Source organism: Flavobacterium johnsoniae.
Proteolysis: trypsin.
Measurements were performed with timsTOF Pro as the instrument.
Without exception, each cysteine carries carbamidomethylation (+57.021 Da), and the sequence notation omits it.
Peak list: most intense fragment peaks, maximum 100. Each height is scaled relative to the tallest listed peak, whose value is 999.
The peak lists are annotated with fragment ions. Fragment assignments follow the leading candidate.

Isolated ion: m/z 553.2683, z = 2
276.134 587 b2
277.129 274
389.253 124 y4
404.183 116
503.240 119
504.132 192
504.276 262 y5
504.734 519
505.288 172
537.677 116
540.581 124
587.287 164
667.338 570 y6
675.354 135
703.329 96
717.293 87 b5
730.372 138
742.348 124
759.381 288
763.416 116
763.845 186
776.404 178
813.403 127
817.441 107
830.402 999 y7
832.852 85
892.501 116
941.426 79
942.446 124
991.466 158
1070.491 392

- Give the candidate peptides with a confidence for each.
  FQYYDGGKK
Assignment confidence: almost certain
Not ruled out: nothing close

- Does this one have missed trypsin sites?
  No cut occurred after K8, so the count is 1.

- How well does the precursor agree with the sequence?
  m/z (calc) = 553.2693; error = -1.8 ppm.